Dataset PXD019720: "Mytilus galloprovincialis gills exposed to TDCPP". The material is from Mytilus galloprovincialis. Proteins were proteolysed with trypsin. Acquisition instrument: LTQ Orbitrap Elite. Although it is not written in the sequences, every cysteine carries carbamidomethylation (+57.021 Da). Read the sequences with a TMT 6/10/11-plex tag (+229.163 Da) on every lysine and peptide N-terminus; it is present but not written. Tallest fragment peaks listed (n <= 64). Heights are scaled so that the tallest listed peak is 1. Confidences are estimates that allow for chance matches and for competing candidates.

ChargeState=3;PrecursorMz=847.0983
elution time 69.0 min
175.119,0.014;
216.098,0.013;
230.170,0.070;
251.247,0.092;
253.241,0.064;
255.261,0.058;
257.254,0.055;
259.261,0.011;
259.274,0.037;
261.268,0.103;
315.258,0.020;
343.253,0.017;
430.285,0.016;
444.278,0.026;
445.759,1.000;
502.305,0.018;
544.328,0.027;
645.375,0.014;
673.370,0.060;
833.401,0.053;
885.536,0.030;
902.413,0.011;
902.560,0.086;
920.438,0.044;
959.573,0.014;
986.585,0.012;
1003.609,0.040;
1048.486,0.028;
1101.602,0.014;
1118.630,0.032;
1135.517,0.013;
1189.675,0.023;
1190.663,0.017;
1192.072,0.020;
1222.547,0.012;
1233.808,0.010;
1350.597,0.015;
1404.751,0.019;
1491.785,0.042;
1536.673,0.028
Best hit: LSNECSQSSQADTPSVSKR, probability 99%
Formula: C97[13C]8H177N29[15N]2O39S
Monoisotopic mass: 2538.2750 Da
Intensity explained: 33%
Bond coverage: 14 of 18
Protein match: Ribose-phosphate pyrophosphokinase (MGAL_10B001490, A0A8B6F652)
Residues: 30-48
Organism: Mytilus galloprovincialis
Residues the ladder does not order: P14-K18
Ion assignments: y1 175.119, whole tag 230.170, a1 315.258, b1 343.253, b2 430.285, y7(2+) 502.305, b3 544.328, a4 645.375, b4 673.370, b5 833.401, y6-17 885.536, b6-18 902.413, y6 902.560, b6 920.438, y7-17 986.585, y7 1003.609, b7 1048.486, y8-17 1101.602, y8 1118.630, b8 1135.517, y9 1189.675, b9 1222.547, b10 1350.597, y11 1404.751, y12 1491.785, b12 1536.673